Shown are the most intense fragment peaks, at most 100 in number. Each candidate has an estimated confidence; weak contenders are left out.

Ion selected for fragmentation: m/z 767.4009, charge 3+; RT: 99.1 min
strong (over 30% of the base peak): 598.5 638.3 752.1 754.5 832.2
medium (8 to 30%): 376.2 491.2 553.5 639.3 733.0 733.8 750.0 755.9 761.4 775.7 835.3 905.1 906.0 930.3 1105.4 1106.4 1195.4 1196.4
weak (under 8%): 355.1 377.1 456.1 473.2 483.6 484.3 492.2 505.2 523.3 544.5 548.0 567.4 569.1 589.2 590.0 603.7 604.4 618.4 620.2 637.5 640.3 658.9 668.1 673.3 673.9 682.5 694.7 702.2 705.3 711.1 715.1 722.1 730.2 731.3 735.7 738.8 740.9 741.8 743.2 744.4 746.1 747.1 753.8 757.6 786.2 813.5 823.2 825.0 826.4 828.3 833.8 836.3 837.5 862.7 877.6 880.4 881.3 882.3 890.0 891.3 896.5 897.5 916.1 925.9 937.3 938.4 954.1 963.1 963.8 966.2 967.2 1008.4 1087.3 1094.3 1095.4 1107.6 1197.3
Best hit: (+229.16)-EEFSIMQTPAGELFDK(+229.16)
Conf.: high
Could also be: nothing close
Formula: C98[13C]8H164N20[15N]2O32S; Calculated mass: 2299.1812 Da; Error: -0.1 ppm; Matched intensity: 39%; Cleavages seen: 8 of 15; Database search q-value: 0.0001; Source protein: Stalled ribosome sensor GCN1 (Gcn1, E9PVA8); Residues: 761-776; Protein's organism: Mus musculus
Identified fragments: 376.2 y1, 377.1 y1 M+1, 491.2 y2, 492.2 y2 M+1, 553.5 y8^2, 598.5 b8^2, 603.7 y9^2, 638.3 y3, 639.3 y3 M+1, 733.0 y11^2, 761.4 parent-H2O^3, 775.7 b12^2, 832.2 b13^2, 835.3 b5, 836.3 b5 M+1, 880.4 y5, 1105.4 y8, 1106.4 y8 M+1, 1195.4 b8, 1196.4 b8 M+1

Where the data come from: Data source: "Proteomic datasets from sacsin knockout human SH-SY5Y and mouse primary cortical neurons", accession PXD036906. Source species: Mus musculus. The proteins had been digested by trypsin. The fragmentation method was CID. MS2 resolution: low (0.5 m/z tolerance).